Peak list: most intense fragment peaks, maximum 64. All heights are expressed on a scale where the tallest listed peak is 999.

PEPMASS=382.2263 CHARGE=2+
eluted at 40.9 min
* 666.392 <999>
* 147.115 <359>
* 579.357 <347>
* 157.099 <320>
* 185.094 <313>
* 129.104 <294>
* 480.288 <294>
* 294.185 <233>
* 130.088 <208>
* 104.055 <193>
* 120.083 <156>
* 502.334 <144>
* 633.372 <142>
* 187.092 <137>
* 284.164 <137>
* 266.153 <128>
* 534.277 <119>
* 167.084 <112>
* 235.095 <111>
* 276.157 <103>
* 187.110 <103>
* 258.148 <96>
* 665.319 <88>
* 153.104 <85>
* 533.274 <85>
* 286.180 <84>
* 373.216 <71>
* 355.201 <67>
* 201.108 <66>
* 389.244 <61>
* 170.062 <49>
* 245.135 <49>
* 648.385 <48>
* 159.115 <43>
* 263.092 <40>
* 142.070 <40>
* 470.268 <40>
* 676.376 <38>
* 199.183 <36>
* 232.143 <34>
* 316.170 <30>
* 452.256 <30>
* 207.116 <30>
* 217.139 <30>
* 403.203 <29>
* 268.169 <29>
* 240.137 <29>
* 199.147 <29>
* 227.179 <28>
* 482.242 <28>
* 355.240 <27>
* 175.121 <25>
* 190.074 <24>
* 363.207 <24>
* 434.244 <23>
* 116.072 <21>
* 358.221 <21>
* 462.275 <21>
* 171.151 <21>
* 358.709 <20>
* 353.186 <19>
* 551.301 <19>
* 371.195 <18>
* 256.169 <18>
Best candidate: PSVVSFK - near certain, 98%
Modifications: none
Molecular formula: C36H58N8O10
Calculated mass: 762.4276 Da
Precursor error: +13.7 ppm
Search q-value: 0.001
Residues the ladder does not order: V4-S5
Fragment ions: 666.392 [y6], 147.115 [y1], 579.357 [y5], 157.099 [a2], 185.094 [b2], 129.104 [y1-H2O], 480.288 [y4], 294.185 [y2], 130.088 [y1-NH3], 120.083 [Imm-F], 284.164 [b3], 266.153 [b3-H2O], 167.084 [b2-H2O], 187.110 [internal-SV], 286.180 [internal-SVV], 373.216 [precursor-H2O 2+], 648.385 [y6-H2O], 159.115 [internal-SV-CO], 470.268 [b5], 452.256 [b5-H2O], 268.169 [internal-SVV-H2O], 199.147 [internal-VV], 363.207 [y3-H2O], 462.275 [y4-H2O], 171.151 [internal-VV-CO], 256.169 [a3]

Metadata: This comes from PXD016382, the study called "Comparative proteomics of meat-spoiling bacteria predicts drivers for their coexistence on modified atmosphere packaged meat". Experimental condition: material: bacterial cells; medium: meat simulation medium; time: exponential growth phase. Digestion was done with trypsin. Which instrument and fragmentation? Q Exactive HF-X and HCD.